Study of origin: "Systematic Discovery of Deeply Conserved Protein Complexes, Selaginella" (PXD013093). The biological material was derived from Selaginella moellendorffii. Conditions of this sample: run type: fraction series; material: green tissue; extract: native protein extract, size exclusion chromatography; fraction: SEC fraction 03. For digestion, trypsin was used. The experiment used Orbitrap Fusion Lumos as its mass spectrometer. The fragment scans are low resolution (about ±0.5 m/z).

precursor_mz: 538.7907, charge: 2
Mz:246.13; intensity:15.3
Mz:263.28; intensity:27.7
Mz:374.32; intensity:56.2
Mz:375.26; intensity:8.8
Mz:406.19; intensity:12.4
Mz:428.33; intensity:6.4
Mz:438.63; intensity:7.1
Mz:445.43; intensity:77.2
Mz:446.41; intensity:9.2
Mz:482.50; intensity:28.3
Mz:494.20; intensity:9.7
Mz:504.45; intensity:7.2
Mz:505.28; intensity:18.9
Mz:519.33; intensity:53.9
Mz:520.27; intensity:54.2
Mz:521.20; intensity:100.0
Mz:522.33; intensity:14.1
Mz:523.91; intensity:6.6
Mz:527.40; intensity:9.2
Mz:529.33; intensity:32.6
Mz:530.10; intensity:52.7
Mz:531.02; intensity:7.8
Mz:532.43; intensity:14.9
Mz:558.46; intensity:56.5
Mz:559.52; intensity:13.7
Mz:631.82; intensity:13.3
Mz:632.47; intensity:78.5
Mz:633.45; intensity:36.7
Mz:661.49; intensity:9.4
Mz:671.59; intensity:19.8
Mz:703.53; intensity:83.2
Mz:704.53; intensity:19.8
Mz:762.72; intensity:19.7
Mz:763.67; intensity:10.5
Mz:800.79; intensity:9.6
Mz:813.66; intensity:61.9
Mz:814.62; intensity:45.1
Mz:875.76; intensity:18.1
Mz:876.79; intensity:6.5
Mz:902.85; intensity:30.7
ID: (ac)-AYELLAQAR
Probability correct: 99%
Mass error: +0.6 ppm
Bonds covered: 5 of 8
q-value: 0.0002
Protein match: THO complex subunit 5 (SELMODRAFT_169328, D8RA25)
Residues: 2-10
Species: Selaginella moellendorffii
Observed mass: 1075.567 Da
Peaks accounted for: b6 = 703.53, b5 = 632.47, y4 = 445.43, y5 = 558.46, y3 = 374.32, b4 = 519.33, p-H2O++ = 530.10, b5 13C = 633.45, y8++ = 482.50, y6 = 671.59, b6 13C = 704.53, y5 13C = 559.52, b3 = 406.19, y4 13C = 446.41, y3 13C = 375.26, y4-NH3 = 428.33